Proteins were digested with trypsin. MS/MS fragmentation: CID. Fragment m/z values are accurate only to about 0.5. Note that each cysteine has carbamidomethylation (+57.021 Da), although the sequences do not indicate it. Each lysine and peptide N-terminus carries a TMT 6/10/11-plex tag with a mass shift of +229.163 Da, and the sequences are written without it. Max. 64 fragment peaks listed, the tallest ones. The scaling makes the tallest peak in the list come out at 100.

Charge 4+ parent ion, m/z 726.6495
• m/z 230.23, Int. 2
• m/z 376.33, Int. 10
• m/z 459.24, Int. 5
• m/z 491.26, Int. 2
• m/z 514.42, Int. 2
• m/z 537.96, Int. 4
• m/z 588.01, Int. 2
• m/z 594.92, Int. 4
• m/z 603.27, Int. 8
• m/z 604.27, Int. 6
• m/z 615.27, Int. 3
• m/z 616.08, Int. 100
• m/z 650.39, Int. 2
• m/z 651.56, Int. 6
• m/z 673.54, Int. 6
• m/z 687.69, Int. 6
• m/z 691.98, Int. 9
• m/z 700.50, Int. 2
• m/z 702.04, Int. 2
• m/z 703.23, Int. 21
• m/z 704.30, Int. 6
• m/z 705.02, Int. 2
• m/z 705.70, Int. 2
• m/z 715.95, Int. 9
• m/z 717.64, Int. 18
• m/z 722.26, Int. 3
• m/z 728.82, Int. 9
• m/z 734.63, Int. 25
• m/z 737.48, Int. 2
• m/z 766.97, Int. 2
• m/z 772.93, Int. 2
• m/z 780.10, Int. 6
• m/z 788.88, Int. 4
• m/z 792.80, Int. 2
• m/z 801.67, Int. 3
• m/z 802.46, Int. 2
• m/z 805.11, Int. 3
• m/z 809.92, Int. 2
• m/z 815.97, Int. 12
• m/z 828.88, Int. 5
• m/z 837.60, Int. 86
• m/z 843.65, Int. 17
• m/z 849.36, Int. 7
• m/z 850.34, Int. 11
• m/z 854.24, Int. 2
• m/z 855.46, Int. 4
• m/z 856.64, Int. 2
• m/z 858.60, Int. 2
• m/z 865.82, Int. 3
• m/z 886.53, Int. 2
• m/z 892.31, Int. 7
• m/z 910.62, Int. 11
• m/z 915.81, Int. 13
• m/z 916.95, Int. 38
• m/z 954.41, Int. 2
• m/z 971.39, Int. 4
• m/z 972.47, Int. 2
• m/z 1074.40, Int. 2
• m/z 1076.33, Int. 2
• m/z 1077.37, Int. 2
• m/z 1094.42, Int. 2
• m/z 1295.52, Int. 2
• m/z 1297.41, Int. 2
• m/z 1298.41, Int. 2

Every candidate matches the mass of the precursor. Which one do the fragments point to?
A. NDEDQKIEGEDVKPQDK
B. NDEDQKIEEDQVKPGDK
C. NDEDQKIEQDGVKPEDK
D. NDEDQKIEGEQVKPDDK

NDEDQKIEQDGVKPEDK, candidate C. A count of matched b and y ions gives 20 for A, 21 for B, 28 for C and 19 for D.

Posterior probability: 99%
Interpreted peaks: 376.33: y1, 459.24: b2, 537.96: y5(2+), 594.92: b6(2+), 603.27: y3-NH3, 616.08: y7(2+), 651.56: b7(2+), 673.54: y8(2+), 691.98: y12(3+), 703.23: b4, 704.30: b4 M+1, 715.95: b8(2+), 717.64: y4, 722.26: parent-H2O(4+), 734.63: y13(3+), 737.48: y9(2+), 772.93: y14(3+), 780.10: b9(2+), 815.97: y15(3+), 837.60: b10(2+), 843.65: b16(3+), 858.60: y11(2+), 865.82: b11(2+), 915.81: b12(2+)